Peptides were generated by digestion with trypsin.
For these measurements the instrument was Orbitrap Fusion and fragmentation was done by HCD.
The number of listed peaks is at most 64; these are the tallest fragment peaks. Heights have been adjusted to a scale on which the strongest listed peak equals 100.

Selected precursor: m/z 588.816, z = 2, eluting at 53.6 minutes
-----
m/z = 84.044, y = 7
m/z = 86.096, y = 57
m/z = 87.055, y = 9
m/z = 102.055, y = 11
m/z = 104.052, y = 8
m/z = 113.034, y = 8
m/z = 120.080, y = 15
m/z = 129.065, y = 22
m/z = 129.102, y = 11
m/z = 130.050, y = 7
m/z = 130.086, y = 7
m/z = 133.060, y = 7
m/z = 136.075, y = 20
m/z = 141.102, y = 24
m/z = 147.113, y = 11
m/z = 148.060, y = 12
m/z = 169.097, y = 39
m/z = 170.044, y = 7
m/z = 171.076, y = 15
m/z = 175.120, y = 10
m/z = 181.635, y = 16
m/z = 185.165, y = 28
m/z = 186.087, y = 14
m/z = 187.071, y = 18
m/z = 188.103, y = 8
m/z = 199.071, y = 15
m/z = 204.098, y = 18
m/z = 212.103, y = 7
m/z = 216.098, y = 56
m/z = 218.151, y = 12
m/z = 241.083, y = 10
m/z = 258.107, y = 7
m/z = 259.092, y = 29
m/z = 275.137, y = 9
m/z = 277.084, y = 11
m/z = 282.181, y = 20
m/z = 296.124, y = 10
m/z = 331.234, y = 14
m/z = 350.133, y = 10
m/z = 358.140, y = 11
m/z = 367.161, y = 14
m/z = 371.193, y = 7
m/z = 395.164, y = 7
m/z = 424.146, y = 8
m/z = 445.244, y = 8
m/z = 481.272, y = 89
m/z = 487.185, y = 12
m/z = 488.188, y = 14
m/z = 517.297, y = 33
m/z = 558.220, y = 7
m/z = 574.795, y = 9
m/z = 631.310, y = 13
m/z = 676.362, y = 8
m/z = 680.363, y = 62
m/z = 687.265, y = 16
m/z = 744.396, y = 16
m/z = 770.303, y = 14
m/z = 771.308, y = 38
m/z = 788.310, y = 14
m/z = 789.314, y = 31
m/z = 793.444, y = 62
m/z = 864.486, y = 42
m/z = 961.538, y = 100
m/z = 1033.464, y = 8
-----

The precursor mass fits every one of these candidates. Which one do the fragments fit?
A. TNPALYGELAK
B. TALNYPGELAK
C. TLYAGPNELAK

A, peptide TNPALYGELAK. Matched b and y ion counts: 10 for A, 4 for B and 3 for C.

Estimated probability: 99%
Identified fragments:
y9 961.538
y9(2+) 481.272
y6 680.363
y7 793.444
imm. L/I 86.096
b2 216.098
y8 864.486
int(PA) 169.097
y5 517.297
int(PA-CO) 141.102
int(PAL) 282.181
imm. Y 136.075
int(GE) 187.071
b2-NH3 199.071
y3 331.234
b4-NH3 367.161
int(PALYGE) 631.310
y2 218.151
imm. E 102.055
y1-H2O 129.102
y1 147.113
b3-NH3 296.124
int(YGE) 350.133
imm. N 87.055
a2 188.103
int(PALY) 445.244
y1-NH3 130.086
int(GELA) 371.193
int(NP) 212.103
imm. E-H2O 84.044